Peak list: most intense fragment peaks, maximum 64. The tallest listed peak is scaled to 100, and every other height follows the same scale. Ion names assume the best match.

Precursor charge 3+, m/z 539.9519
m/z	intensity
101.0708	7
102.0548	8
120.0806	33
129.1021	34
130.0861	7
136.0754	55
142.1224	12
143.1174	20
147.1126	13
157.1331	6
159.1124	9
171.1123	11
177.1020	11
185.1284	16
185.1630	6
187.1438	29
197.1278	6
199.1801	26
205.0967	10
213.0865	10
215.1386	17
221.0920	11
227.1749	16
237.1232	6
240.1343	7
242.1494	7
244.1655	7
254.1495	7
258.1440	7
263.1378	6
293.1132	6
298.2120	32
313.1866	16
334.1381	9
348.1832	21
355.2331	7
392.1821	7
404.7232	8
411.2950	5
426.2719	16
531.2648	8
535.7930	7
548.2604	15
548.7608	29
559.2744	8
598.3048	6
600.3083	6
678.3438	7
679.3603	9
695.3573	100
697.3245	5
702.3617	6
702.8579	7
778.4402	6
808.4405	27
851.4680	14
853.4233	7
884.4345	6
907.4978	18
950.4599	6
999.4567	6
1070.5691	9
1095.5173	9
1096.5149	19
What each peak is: 598.3048 y5, 695.3573 y6 +P, 348.1832 y6(2+), 808.4405 y7 +I, 404.7232 y7(2+), 907.4978 y8 +V, 1070.5691 y9 +Y, 535.7930 y9(2+), 600.3083 y10(2+) +E, 702.3617 y12(2+) +GF, 215.1386 b2 +LT, 197.1278 b2-18, 254.1495 b3-18, 187.1438 a2, 244.1655 a3, 177.1020 int GF-28, 205.0967 int GF, 263.1378 int YV, 293.1132 int EY, 334.1381 int GFE, 392.1821 int EYV, 101.0708 imm(Q), 102.0548 imm(E), 120.0806 imm(F), 136.0754 imm(Y), 702.8579 y12(2+) 13C
Sequence: LTGFEYVIPTHQGR [confident]
Molecular formula: C74H112N20O21; Calculated monoisotopic mass: 1616.8311 Da; Error: +1.7 ppm; Matched intensity: 49%; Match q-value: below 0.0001; Measured neutral mass: 1616.834 Da; Order not fixed by the main ion series: L1-T2, G3-F4, T10-R14

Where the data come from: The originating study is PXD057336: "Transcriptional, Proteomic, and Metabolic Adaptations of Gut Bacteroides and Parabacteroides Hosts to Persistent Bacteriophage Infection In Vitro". The digesting enzyme was trypsin. Instrument and fragmentation method: Orbitrap Exploris 480, HCD.